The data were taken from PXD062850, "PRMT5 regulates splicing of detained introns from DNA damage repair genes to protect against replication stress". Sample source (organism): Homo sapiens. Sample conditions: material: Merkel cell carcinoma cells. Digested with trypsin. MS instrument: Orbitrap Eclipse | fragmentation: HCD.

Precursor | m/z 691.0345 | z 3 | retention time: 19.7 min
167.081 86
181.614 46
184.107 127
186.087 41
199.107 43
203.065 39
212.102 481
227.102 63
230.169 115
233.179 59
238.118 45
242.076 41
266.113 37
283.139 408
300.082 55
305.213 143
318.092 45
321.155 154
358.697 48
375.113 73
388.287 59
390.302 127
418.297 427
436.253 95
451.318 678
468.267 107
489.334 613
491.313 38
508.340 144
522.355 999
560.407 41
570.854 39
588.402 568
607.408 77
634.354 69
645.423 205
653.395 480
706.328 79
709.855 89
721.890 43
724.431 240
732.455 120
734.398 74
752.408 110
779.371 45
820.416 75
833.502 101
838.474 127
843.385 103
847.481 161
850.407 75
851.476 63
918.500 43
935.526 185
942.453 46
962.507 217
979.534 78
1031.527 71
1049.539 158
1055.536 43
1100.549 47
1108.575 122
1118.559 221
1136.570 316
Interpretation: [TMTpro]-IAVGSDDSSPNAMAK[TMTpro]
Match confidence: 99%
Lower-ranked matches: none found
Formula: C75[13C]14H149N19[15N]4O30S | Mass error: -4.6 ppm | Matched intensity: 77% | Bond coverage: 14 of 14 | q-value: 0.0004 | Measured neutral mass: 2070.082 Da | Specificity: one end was not made by the enzyme
What each peak is: 451.318 (y1); 522.355 (y2); 653.395 (y3); 724.431 (y4); 838.474 (y5); 935.526 (y6); 468.267 (y6^2+); 418.297 (b1); 489.334 (b2); 588.402 (b3); 645.423 (b4); 732.455 (b5); 847.481 (b6); 962.507 (b7); 1049.539 (b8); 1136.570 (b9); 918.500 (y6-NH3); 1031.527 (b8-H2O); 1118.559 (b9-H2O); 390.302 (a1); 560.407 (a3); 1108.575 (a9); 184.107 (internal-PN-CO); 186.087 (internal-NA); 203.065 (internal-SD); 212.102 (internal-PN); 283.139 (internal-PNA); 300.082 (internal-SDD-H2O); 318.092 (internal-SDD); 375.113 (internal-GSDD); 305.213 (whole tag)